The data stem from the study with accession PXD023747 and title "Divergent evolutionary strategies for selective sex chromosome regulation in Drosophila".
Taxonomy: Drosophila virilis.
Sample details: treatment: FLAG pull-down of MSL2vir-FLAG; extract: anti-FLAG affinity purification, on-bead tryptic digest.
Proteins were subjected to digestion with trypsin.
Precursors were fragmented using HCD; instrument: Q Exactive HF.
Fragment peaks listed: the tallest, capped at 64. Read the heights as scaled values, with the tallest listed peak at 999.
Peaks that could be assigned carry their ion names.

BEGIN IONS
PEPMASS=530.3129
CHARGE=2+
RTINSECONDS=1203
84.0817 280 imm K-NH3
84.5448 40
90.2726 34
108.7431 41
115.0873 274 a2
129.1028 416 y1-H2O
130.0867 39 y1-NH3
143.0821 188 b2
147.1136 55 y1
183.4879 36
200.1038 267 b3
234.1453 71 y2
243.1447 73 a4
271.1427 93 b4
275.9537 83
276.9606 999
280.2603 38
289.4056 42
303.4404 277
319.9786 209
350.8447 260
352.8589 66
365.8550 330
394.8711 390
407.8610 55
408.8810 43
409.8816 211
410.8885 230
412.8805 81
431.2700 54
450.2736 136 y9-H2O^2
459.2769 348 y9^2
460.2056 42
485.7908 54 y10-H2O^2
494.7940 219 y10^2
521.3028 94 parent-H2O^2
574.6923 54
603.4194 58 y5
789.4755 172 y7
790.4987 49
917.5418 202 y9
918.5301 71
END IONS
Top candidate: AAGAADKKLSK
Estimated probability: 99%
Alternative assignments: none close
Modified residues: none
Formula: C45H82N14O15
Monoisotopic mass: 1058.6084 Da
Explained intensity: 45%
Bonds covered: 7 of 10
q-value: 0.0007
Neutral mass: 1058.611 Da
Residues the ladder does not order: A5-D6, K7-L9